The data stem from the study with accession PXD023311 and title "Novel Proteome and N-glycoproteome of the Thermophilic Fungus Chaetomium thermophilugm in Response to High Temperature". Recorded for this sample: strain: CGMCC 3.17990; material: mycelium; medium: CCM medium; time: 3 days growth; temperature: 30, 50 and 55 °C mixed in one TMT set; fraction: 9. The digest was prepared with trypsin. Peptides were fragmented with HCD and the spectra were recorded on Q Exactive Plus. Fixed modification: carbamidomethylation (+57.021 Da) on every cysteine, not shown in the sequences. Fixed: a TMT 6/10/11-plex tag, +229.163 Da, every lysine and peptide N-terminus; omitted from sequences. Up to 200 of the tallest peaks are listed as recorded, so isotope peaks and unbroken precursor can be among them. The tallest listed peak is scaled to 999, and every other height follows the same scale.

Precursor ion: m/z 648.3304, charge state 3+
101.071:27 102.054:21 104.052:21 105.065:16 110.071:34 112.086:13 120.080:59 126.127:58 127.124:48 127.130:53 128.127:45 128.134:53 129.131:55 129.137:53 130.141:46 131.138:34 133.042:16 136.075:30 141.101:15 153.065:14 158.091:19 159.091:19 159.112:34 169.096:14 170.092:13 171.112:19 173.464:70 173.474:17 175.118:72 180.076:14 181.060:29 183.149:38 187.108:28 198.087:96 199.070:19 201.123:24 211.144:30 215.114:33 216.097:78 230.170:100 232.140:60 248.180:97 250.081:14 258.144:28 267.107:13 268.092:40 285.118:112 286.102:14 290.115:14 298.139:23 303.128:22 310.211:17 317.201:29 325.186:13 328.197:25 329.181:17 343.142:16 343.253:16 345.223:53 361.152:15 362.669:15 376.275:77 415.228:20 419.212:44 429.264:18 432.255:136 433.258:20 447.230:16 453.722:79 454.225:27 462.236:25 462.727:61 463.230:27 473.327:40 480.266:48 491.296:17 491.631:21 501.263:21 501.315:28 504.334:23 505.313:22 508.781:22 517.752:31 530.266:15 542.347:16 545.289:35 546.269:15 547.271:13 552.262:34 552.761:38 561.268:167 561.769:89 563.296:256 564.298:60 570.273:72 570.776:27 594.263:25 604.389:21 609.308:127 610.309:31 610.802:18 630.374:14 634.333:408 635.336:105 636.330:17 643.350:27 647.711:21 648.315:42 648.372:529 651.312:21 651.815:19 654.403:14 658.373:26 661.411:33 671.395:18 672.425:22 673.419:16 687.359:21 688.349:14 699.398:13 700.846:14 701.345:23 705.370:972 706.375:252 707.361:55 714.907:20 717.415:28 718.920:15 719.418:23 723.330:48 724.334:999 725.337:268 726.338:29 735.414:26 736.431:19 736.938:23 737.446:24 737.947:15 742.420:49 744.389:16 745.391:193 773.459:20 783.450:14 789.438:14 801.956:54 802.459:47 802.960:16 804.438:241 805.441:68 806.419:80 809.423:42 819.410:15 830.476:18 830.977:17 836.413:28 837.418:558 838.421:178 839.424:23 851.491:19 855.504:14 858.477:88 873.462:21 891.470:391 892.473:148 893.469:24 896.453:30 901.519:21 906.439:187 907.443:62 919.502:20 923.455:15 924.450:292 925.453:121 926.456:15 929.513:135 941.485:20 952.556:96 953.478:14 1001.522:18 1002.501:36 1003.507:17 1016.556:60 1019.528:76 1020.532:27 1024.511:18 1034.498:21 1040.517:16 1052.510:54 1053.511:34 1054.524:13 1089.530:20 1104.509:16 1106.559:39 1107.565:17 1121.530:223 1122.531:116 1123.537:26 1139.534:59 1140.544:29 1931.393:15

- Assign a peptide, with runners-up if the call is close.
  SYEDLSQSVAAMSLGR, probability 0.99

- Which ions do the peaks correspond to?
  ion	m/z
b4	724.334
y7	705.370
b5	837.418
y6	634.333
y9	891.470
b6	924.450
b4 13C	725.337
y5	563.296
y7 13C	706.375
y8	804.438
b8-H2O	1121.530
b6-H2O	906.439
b5 13C	838.421
y9 13C	892.473
y4	432.255
b3	609.308
b6 13C	925.453
b8-H2O 13C	1122.531
int. SQS-H2O	285.118
y6 13C	635.336
whole tag	230.170
int. SQ-H2O	198.087
int. SQ	216.097
y10	1019.528
y1	175.118
y8 13C	805.441
b6-H2O 13C	907.443
y5 13C	564.298
y2	232.140
b8	1139.534
tag reporter	126.127
tag reporter	129.131
b7	1052.510
tag reporter	127.130
tag reporter	129.137
y3	345.223
tag reporter	128.134
tag reporter	127.124
b2	480.266
tag reporter	130.141
tag reporter	128.127
a5	809.423
y11	1106.559
y10-NH3	1002.501
y5-H2O	545.289
b7 13C	1053.511
int. SV-CO	159.112
tag reporter	131.138
y2-NH3	215.114
b3 13C	610.309
a6	896.453
immonium Y	136.075
b4 13C2	726.338
b8 13C	1140.544
b1	317.201
int. SV	187.108
int. SVA	258.144
y10 13C	1020.532
immonium Q	101.071
b8-H2O 13C2	1123.537
y3-NH3	328.197
int. LS	201.123
y9 13C2	893.469
b5 13C2	839.424
int. SQS	303.128
y10-H2O++	501.263
immonium E	102.054
y9-H2O	873.462
b7-H2O	1034.498
immonium M	104.052
y7-H2O	687.359
y4-NH3	415.228
y4 13C	433.258
y11-NH3	1089.530
y1-NH3	158.091
int. VA	171.112
a7	1024.511
y10-H2O	1001.522
int. LSQ	329.181
y10-NH3 13C	1003.507
y11 13C	1107.565
int. AAMS	361.152
b5-H2O	819.410
b6 13C2	926.456
y5-NH3	546.269
y7-NH3	688.349
int. AMS	290.115
int. SV-H2O	169.096
immonium R-NH3	112.086

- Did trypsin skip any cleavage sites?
  No missed sites.

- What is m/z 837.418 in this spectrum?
  The ion b5 accounts for m/z 837.418: the first 5 residues (SYEDL), charge 1+.

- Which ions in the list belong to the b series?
  b1, b2, b3, b4, b5, b6, b7 and b8.